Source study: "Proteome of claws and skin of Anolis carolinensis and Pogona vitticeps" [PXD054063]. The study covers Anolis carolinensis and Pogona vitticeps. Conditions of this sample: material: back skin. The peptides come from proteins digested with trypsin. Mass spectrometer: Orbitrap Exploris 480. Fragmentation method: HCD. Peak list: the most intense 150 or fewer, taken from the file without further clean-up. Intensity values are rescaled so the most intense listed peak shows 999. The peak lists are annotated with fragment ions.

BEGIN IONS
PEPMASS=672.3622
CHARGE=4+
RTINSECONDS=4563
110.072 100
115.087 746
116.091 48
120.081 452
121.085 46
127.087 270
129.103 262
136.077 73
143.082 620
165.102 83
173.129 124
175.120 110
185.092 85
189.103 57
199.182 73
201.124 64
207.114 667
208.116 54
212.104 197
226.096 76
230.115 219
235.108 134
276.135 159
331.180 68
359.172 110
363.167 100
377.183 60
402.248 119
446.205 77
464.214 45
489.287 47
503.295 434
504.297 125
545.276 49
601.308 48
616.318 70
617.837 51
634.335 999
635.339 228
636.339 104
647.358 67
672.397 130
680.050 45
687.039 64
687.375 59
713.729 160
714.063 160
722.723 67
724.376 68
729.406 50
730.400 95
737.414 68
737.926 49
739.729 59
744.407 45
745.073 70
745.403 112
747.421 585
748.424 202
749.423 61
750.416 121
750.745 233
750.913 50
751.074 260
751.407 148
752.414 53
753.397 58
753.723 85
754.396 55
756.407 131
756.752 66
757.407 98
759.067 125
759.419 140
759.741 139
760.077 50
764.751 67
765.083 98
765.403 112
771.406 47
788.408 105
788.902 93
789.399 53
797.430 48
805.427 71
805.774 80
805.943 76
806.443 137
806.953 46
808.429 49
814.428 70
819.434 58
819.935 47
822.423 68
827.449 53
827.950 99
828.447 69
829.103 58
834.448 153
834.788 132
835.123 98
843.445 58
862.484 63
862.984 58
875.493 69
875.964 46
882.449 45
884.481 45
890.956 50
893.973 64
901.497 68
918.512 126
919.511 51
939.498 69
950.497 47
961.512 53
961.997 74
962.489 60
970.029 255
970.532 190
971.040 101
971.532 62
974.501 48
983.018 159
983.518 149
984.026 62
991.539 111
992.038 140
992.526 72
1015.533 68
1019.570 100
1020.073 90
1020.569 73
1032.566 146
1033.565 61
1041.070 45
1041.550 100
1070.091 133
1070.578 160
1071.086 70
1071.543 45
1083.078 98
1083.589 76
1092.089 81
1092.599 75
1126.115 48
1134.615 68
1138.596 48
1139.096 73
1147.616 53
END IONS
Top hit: not identified
Precursor neutral mass: 2685.420 Da